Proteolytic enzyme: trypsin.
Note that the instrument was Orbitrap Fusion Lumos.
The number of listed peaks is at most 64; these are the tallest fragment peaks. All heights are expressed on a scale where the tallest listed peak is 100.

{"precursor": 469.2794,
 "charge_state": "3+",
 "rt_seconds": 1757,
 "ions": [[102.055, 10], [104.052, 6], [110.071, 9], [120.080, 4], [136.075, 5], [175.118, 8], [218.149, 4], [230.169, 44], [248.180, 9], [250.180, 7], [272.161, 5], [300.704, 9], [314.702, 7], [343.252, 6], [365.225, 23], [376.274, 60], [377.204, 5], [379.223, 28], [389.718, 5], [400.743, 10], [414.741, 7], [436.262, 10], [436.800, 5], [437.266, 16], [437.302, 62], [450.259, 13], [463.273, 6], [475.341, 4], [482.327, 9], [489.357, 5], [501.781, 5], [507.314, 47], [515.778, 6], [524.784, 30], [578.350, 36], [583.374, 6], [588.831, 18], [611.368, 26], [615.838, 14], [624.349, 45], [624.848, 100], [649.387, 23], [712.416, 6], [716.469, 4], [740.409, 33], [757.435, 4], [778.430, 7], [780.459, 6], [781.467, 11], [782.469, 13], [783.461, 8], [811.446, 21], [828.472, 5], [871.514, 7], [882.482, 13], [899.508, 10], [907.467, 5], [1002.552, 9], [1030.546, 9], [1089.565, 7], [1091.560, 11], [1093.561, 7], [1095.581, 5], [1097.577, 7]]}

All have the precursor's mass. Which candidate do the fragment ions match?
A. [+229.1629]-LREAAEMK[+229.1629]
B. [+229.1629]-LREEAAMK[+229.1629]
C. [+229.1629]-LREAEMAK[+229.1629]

B
Compare the matched b and y ions: 12 for A, 18 for B and 12 for C.

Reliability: very high, 99%
Fragment matches: 376.274 [y1] | 507.314 [y2] | 230.169 [cleaved tag] | 578.350 [y3] | 740.409 [b4-NH3] | 379.223 [b4++] | 611.368 [b3-NH3] | 649.387 [y4] | 811.446 [b5-NH3] | 882.482 [b6-NH3] | 450.259 [b6++] | 899.508 [b6] | 102.055 [imm(E)] | 1030.546 [b7] | 1002.552 [a7] | 482.327 [b2-NH3] | 314.702 [b3++] | 414.741 [b5++] | 250.180 [b2++] | 778.430 [y5] | 871.514 [a6] | 104.052 [imm(M)] | 463.273 [p-H2O+++] | 515.778 [b7++] | 343.252 [b1] | 828.472 [b5] | 907.467 [y6] | 389.718 [y5++] | 757.435 [b4]